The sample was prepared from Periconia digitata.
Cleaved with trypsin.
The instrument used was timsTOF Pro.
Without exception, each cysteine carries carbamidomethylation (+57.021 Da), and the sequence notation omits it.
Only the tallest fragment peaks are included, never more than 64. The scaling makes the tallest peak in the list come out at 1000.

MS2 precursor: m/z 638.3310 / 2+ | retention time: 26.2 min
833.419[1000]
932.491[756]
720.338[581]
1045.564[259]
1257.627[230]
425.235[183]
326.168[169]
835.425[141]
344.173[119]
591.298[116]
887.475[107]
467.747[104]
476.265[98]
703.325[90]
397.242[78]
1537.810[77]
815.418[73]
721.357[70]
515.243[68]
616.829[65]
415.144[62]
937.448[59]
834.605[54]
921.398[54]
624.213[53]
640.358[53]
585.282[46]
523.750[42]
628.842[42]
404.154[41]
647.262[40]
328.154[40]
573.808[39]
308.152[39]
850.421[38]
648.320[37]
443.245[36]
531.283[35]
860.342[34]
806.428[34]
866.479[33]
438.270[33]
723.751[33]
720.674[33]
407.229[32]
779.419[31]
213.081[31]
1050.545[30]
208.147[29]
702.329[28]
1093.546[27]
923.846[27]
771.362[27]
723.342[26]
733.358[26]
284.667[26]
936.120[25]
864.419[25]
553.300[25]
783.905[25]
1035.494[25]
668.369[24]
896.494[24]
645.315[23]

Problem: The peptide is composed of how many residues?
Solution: The peptide has 11 residues.

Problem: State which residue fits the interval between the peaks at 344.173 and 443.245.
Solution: Spacing 99.072 -> valine (V), residue mass 99.068.

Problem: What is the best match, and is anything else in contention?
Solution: ETIVLEDSEIK - 99%

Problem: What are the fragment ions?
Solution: 476.265 -> y4+, 591.298 -> y5+, 720.338 -> y6+, 833.419 -> y7+, 932.491 -> y8+, 1045.564 -> y9+, 573.808 -> y10++, 344.173 -> b3+, 443.245 -> b4+, 702.329 -> y6-H2O+, 703.325 -> y6-NH3+, 815.418 -> y7-H2O+, 213.081 -> b2-H2O+, 326.168 -> b3-H2O+, 425.235 -> b4-H2O+

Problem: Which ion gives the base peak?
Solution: m/z 833.419 is due to y7+, that is, the last 7 residues (LEDSEIK), charge 1+.